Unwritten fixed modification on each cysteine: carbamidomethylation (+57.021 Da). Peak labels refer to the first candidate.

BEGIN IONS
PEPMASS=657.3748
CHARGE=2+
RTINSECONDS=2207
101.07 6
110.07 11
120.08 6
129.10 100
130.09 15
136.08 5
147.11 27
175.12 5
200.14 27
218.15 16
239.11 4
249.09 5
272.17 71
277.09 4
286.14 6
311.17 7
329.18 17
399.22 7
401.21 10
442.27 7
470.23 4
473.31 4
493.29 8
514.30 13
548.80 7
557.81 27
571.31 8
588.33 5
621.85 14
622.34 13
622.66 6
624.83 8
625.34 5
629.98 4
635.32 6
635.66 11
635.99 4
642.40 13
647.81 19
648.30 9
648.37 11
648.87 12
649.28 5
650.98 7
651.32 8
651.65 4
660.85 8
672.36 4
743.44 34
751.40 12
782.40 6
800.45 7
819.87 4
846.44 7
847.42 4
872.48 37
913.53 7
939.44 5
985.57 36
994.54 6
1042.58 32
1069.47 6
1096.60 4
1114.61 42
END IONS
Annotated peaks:
175.12	y1 +R
272.17	y2 +P
401.21	y3 +E
514.30	y4 +I
642.40	y5 +K
743.44	y6 +T
872.48	y7 +E
985.57	y8 +L
493.29	y8(2+)
1114.61	y9 +E
557.81	y9(2+)
621.85	y10(2+) +K
200.14	b2 +AK
329.18	b3 +E
442.27	b4 +L
571.31	b5 +E
672.36	b6 +T
800.45	b7 +K
913.53	b8 +I
1042.58	b9 +E
1096.60	y9-H2O
548.80	y9-H2O(2+)
311.17	b3-H2O
648.37	prec-H2O(2+)
648.87	prec-H2O(2+) 13C
Candidate: AKELETKIEPR
Assignment confidence: 0.99
Other candidates: none
Chemical formula: C57H100N16O19
Monoisotopic mass: 1312.7351 Da
Precursor error: -0.0 ppm
Intensity explained: 54%
Cleavages seen: 10 of 10
Measured neutral mass: 1312.735 Da
Order not fixed by the main ion series: none

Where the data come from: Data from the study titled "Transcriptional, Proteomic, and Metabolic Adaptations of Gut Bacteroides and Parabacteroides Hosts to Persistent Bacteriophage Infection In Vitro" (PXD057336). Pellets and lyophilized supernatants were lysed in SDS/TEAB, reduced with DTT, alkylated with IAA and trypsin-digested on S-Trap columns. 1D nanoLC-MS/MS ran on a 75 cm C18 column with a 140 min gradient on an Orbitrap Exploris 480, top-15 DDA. Peptides were generated by digestion with trypsin. Recorded with HCD fragmentation (instrument: Orbitrap Exploris 480).